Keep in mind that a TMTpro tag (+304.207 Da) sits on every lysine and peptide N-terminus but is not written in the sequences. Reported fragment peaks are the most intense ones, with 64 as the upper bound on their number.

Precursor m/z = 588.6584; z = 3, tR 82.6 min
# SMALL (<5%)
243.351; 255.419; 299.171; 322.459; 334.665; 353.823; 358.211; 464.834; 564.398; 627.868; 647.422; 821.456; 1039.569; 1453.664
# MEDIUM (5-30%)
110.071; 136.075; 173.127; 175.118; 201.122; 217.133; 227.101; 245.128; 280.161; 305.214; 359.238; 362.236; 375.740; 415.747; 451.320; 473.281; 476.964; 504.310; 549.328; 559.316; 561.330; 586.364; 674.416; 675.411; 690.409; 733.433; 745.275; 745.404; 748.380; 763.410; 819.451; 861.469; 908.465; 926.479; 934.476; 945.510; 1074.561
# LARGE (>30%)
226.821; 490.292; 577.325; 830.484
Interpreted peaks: 173.127 int SL-CO, 175.118 y1, 201.122 int SL, 217.133 int PF-CO, 245.128 int PF, 299.171 int LNA, 305.214 cleaved tag, 358.211 int PFL, 359.238 y3, 362.236 b1, 415.747 y7^2, 473.281 y4, 490.292 b2, 549.328 a3, 559.316 b3-H2O, 577.325 b3, 586.364 y5, 690.409 b4, 733.433 y6, 819.451 b5, 830.484 y7, 934.476 b6, 945.510 y8, 1074.561 y9
Candidate: GQSLQ(deam)DPFLNALR [almost certain]
Mods: deamidation on Q5 | Calculated monoisotopic mass: 1762.9538 Da | Precursor error: -0.3 ppm | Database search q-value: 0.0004 | Measured neutral mass: 1762.953 Da | Residues whose order the peaks leave open: A11-L12

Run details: The proteins were cleaved with trypsin. Spectra were acquired on Orbitrap Fusion Lumos.